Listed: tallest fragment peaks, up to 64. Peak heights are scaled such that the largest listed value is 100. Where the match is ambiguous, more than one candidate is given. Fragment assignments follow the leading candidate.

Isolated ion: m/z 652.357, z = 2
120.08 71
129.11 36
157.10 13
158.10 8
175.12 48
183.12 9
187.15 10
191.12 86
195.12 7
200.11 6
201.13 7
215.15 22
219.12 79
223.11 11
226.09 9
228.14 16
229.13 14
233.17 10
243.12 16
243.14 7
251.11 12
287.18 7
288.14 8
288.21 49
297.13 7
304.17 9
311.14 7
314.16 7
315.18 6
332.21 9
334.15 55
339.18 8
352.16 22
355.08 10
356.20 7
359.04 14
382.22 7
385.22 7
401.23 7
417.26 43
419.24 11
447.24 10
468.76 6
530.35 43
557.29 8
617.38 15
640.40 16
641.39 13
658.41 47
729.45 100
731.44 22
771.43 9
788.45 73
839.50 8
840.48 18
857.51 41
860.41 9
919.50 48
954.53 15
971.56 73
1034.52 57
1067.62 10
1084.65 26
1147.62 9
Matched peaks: -
First choice: AFLNQ[Deamidated]AQIELR
Match probability: 20%
Other contenders: AFLN[Deamidated]QAQIELR (20%); AFLNQAQ[Deamidated]IELR (20%)
The fragments leave the site open.
Neutral mass: 1302.699 Da

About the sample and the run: The sample comes from Homo sapiens. The protease here was trypsin. Fragmentation technique: HCD.